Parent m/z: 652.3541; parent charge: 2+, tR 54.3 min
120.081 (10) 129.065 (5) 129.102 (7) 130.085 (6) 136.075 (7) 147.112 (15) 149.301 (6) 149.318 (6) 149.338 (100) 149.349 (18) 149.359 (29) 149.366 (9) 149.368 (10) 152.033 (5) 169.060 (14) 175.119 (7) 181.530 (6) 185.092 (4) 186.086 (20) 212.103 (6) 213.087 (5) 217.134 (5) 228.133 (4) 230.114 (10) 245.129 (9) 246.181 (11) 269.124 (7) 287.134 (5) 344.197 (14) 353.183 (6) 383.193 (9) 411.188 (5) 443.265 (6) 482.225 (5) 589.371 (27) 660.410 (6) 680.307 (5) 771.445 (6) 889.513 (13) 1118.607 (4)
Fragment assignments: 147.112: y1 +K, 246.181: y2 +V, 589.371: y5 +PFV, 660.410: y6 +A, 889.513: y8 +TQ, 1118.607: y10 +TQ, 186.086: b2 +GQ, 287.134: b3 +T, 129.102: y1-H2O, 130.085: y1-NH3, 771.445: y7-NH3, 169.060: b2-NH3, 269.124: b3-H2O, 344.197: int PFV, 443.265: int PFVV, 120.081: imm. F
Sequence: GQTQTQAPFVVK
Reliability: 0.99
Alternatives: -
Mods: none | Calculated monoisotopic mass: 1302.6932 Da | Explained intensity: 38% | Backbone bonds with an ion: 7 of 11 | Cleavage: one end was not made by the enzyme | Residues whose order the peaks leave open: G1-Q2, T5-Q6, P8-V10

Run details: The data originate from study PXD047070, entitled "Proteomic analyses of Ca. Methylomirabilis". The biological source of the sample is Methylomirabilis (SeqCode). Biomass ground in liquid nitrogen, lysed with protease inhibitors, sonicated; proteins reduced, alkylated, trypsin digested, C18 desalted; nanoLC C18 80 min gradient, Orbitrap data-dependent acquisition, m/z 350-1200. Digestion was done with trypsin. The peptide ions were fragmented by HCD.